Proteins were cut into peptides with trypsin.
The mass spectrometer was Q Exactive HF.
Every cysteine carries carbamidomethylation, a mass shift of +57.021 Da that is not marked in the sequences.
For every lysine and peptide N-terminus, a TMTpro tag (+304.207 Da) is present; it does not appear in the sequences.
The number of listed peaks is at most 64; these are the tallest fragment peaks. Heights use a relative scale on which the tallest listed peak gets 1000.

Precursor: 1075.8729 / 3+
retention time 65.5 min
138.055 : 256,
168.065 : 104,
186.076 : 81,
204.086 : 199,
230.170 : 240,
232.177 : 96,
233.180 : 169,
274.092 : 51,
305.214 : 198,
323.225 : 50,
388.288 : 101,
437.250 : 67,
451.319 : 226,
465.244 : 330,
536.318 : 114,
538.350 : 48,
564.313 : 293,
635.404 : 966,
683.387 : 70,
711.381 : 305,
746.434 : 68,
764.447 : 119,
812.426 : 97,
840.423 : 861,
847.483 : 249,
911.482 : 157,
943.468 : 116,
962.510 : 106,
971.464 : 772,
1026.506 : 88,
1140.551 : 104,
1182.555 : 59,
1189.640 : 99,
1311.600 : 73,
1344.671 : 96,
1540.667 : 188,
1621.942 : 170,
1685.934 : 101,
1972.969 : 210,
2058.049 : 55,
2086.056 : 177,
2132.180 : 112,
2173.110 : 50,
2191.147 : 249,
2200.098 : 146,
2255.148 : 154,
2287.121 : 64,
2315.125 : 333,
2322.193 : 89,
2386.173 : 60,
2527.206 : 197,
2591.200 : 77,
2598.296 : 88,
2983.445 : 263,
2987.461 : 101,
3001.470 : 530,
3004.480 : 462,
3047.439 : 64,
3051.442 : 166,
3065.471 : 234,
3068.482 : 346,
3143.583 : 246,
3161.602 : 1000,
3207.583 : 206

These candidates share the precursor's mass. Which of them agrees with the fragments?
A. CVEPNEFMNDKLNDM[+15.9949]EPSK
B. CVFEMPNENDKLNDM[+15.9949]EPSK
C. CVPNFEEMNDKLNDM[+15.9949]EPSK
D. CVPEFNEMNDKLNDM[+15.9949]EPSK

B = CVFEMPNENDKLNDM[+15.9949]EPSK.

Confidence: confident
Ions assigned: 305.214 tag ion | 437.250 a1 | 451.319 y1 | 465.244 b1 | 536.318 a2 | 538.350 y2 | 564.313 b2 | 635.404 y3 | 683.387 a3 | 711.381 b3 | 746.434 y4-H2O | 764.447 y4 | 812.426 a4 | 840.423 b4 | 847.483 y5-CH4SO | 911.482 y5 | 943.468 a5 | 962.510 y6-CH4SO | 971.464 b5 | 1026.506 y6 | 1140.551 y7 | 1182.555 b7 | 1189.640 y8-CH4SO | 1311.600 b8 | 1540.667 b10 | 1621.942 y9-CH4SO | 1685.934 y9 | 1972.969 b11 | 2058.049 a12 | 2086.056 b12 | 2191.147 y14-CH4SO | 2200.098 b13 | 2255.148 y14 | 2287.121 a14 | 2315.125 b14 | 2322.193 y15-CH4SO | 2386.173 y15 | 2527.206 b16-CH4SO | 2591.200 b16 | 2598.296 y17-CH4SO